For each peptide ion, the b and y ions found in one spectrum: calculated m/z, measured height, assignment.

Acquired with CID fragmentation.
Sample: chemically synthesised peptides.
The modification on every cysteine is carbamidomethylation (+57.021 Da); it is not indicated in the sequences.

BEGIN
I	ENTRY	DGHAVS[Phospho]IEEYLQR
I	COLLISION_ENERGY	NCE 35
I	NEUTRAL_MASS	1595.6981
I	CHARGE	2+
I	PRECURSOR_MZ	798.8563
mass/charge	RelativeIntensity %	ion
303.178	12.0	y(2)
310.115	29.0	b(3)
381.152	35.0	b(4)
416.262	24.0	y(3)
419.209	1.0	y(6) 2+
445.176	4.0	b(8) 2+
480.220	46.0	b(5)
509.698	1.0	b(9) 2+
579.325	40.0	y(4)
591.229	2.0	b(10) 2+
608.784	3.0	y(9) 2+
644.303	9.0	y(10) 2+
647.219	4.0	b(6)
708.367	31.0	y(5)
711.800	11.0	b(12) 2+
712.832	91.0	y(11) 2+
741.343	100.0	y(12) 2+
760.303	12.0	b(7)
837.410	49.0	y(6)
889.345	15.0	b(8)
950.494	18.0	y(7)
1018.388	14.0	b(9)
1117.493	44.0	y(8)
1181.451	14.0	b(10)
1216.561	11.0	y(9)
1287.598	10.0	y(10)
1294.535	9.0	b(11)
1422.594	8.0	b(12)
1424.657	1.0	y(11)
END

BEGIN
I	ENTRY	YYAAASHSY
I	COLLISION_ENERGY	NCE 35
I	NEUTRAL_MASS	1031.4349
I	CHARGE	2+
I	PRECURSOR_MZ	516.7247
mass/charge	RelativeIntensity %	ion
182.081	1.0	y(1)
269.113	2.0	y(2)
327.134	43.0	b(2)
353.661	1.0	y(7) 2+
398.171	20.0	b(3)
406.172	3.0	y(3)
426.188	2.0	b(8) 2+
435.193	1.0	y(8) 2+
469.208	9.0	b(4)
493.204	13.0	y(4)
540.245	7.0	b(5)
564.241	20.0	y(5)
627.277	1.0	b(6)
635.278	26.0	y(6)
706.315	100.0	y(7)
764.336	3.0	b(7)
851.368	3.0	b(8)
869.379	4.0	y(8)
END

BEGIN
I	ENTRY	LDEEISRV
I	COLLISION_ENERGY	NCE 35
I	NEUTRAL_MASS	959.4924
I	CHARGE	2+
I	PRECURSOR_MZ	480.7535
mass/charge	RelativeIntensity %	ion
229.118	50.0	b(2)
237.655	2.2	y(4) 2+
274.187	18.5	y(2)
302.177	1.1	y(5) 2+
358.161	34.8	b(3)
361.219	89.1	y(3)
366.698	37.0	y(6) 2+
422.214	100.0	b(7) 2+
424.211	9.8	y(7) 2+
474.303	59.8	y(4)
487.203	13.0	b(4)
600.288	23.9	b(5)
603.346	40.2	y(5)
687.320	6.5	b(6)
732.389	77.2	y(6)
843.421	21.7	b(7)
847.416	12.0	y(7)
END

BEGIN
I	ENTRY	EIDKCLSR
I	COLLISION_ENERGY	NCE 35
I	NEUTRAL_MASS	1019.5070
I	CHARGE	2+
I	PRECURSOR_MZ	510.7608
mass/charge	RelativeIntensity %	ion
175.119	12.0	y(1)
243.134	6.0	b(2)
243.632	17.0	b(4) 2+
262.151	17.0	y(2)
323.647	9.0	b(5) 2+
332.184	51.0	y(5) 2+
358.161	6.0	b(3)
375.235	26.0	y(3)
389.697	71.0	y(6) 2+
423.705	2.0	b(7) 2+
446.239	56.0	y(7) 2+
486.256	6.0	b(4)
535.266	100.0	y(4)
646.286	4.0	b(5)
663.361	34.0	y(5)
759.371	4.0	b(6)
778.388	67.0	y(6)
846.403	7.0	b(7)
891.472	2.0	y(7)
END

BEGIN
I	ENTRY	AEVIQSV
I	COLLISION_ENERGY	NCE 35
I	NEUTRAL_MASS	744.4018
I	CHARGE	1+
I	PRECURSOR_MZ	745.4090
mass/charge	RelativeIntensity %	ion
300.155	33.0	b(3)
333.177	32.0	y(3)
413.239	41.0	b(4)
446.261	18.0	y(4)
541.298	88.0	b(5)
545.329	15.0	y(5)
628.330	100.0	b(6)
END

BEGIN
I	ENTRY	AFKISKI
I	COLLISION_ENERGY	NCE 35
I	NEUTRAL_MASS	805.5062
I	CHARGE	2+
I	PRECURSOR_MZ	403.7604
mass/charge	RelativeIntensity %	ion
132.102	10.0	y(1)
219.113	19.0	b(2)
260.197	7.0	y(2)
294.708	41.0	y(5) 2+
338.213	17.0	b(6) 2+
347.229	100.0	y(3)
368.242	20.0	y(6) 2+
460.313	73.0	y(4)
547.324	11.0	b(5)
588.408	72.0	y(5)
675.419	26.0	b(6)
735.476	3.0	y(6)
END

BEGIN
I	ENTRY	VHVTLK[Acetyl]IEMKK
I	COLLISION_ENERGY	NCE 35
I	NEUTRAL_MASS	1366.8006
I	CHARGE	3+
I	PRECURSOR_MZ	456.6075
mass/charge	RelativeIntensity %	ion
147.113	3.0	y(1)
219.129	2.0	b(4) 2+
237.135	35.0	b(2)
268.149	2.0	y(4) 2+
275.208	2.0	y(2)
324.691	8.0	y(5) 2+
336.203	8.0	b(3)
360.724	17.0	b(6) 2+
406.248	10.0	y(3)
409.744	7.0	y(6) 2+
417.266	4.0	b(7) 2+
437.251	5.0	b(4)
466.286	4.0	y(7) 2+
481.787	3.0	b(8) 2+
516.810	29.0	y(8) 2+
535.291	19.0	y(4)
547.307	1.0	b(9) 2+
550.335	9.0	b(5)
566.344	100.0	y(9) 2+
611.355	3.0	b(10) 2+
634.873	18.0	y(10) 2+
648.375	24.0	y(5)
720.440	12.0	b(6)
818.480	3.0	y(6)
833.524	3.0	b(7)
931.565	1.0	y(7)
962.567	3.0	b(8)
1093.607	1.0	b(9)
END

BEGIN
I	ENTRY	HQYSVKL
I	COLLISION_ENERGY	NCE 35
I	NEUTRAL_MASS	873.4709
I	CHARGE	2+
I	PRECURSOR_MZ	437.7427
mass/charge	RelativeIntensity %	ion
132.102	6.0	y(1)
260.197	28.0	y(2)
266.125	31.0	b(2)
308.148	2.0	b(5) 2+
359.265	6.0	y(3)
369.213	4.0	y(6) 2+
372.195	5.0	b(6) 2+
429.188	61.0	b(3)
446.297	4.0	y(4)
516.220	8.0	b(4)
609.361	39.0	y(5)
615.289	100.0	b(5)
737.419	25.0	y(6)
743.383	29.0	b(6)
END